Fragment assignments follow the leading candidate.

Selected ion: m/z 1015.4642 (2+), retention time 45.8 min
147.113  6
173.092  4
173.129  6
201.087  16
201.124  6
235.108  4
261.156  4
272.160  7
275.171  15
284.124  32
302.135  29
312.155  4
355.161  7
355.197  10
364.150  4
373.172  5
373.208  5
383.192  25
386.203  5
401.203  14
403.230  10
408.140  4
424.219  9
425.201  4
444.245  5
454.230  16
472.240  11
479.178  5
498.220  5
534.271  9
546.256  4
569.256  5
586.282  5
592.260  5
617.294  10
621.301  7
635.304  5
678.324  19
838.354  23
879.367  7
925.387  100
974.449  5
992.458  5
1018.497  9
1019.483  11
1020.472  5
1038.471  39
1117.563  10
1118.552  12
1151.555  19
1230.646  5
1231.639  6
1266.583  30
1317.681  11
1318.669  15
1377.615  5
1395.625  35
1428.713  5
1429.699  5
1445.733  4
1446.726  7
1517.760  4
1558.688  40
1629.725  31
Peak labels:
147.113,y1
173.092,a2
201.087,b2
201.124,y2-NH3
235.108,int AY
272.160,int TVA
275.171,y3
284.124,b3-H2O
302.135,b3
364.150,int AYE
373.208,a4
383.192,b4-H2O
386.203,y4-NH3
401.203,b4
403.230,y4
408.140,int YED
444.245,a5
454.230,b5-H2O
472.240,b5
479.178,int AYED
534.271,y5
617.294,b6-H2O
621.301,y6
635.304,b6
678.324,y7
838.354,y8
879.367,b8
925.387,y9
974.449,b9-H2O
992.458,b9
1038.471,y10
1151.555,y11
1266.583,y12
1377.615,y13-H2O
1395.625,y13
1558.688,y14
1629.725,y15
Sequences that fit:
1. AETVAYEDLISC[+57.0215]GSMQGAK, 0.99
PTMs: carbamidomethylation on C12
Intensity explained: 77%
Bonds covered: 16 of 18
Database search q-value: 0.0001
Protein: Ribosome-binding ATPase YchF (ychF, P73886)
Protein positions: 319-337
Species: Synechocystis sp.
Residues whose order the peaks leave open: A1-E2, G17-A18

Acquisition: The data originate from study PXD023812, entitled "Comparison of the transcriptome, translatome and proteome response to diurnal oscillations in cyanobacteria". Derived from Synechocystis sp. PCC 6803 substr. GT-I. Sample details: strain: PCC 6803 substrain GT-I; material: cells; medium: BG-11; setting: turbidostat photobioreactor, artificial day-night light regime, 7% CO2. Proteins were digested with trypsin. For these measurements the instrument was Q Exactive HF and fragmentation was done by HCD.